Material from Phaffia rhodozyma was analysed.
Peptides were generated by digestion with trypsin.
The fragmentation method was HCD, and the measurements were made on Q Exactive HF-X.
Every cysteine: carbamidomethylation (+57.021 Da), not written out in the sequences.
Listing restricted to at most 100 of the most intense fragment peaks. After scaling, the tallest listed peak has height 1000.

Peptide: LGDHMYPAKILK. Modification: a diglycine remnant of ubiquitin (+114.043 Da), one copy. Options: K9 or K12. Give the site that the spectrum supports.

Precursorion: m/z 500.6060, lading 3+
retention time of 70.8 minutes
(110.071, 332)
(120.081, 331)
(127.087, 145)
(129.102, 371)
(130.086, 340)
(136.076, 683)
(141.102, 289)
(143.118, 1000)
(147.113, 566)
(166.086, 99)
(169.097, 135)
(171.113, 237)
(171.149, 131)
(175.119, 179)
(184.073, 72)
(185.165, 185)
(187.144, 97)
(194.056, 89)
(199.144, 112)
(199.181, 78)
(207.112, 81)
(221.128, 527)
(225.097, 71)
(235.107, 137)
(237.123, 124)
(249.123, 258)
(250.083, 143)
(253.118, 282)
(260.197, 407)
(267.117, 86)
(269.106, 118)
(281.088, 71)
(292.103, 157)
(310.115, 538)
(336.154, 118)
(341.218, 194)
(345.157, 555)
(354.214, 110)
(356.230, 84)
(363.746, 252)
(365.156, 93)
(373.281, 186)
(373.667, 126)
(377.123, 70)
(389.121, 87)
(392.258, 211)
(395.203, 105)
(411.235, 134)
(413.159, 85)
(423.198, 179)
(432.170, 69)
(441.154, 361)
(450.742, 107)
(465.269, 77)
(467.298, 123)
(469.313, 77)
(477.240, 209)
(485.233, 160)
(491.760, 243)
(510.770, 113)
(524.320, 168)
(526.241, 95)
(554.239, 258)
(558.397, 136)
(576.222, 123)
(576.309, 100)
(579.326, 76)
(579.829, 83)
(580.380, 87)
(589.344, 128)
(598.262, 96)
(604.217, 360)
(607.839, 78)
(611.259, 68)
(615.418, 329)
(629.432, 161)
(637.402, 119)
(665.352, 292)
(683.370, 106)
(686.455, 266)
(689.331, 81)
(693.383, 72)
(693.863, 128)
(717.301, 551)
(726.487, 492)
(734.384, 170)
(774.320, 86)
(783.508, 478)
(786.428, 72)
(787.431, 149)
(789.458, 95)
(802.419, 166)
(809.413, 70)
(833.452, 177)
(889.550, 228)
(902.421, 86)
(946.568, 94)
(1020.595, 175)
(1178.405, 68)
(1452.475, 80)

Site: K9. Peptide: LGDHMYPAK(+114.04)ILK. The modification must be on K9, not on K12, to fit y1 at 147.113, y2 at 260.197 and y3 at 373.281.

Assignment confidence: almost certain
Peak identities:
ion	m/z
imm. H	110.071
y1-H2O	129.102
y1-NH3	130.086
imm. Y	136.076
a2	143.118
y1	147.113
b2	171.113
y3 2+	187.144
y2	260.197
internal GDH	310.115
y3	373.281
y6 2+	392.258
a4	395.203
internal PAK(+114.04)	411.235
b4	423.198
internal HMY	432.170
internal GDHM	441.154
internal K(+114.04)IL	469.313
internal PAK(+114.04)I	524.320
a5	526.241
b5	554.239
y9 2+	607.839
y4	615.418
internal PAK(+114.04)IL	637.402
y10 2+	665.352
y5	686.455
y11 2+	693.863
b6	717.301
y6	783.508
y7	946.568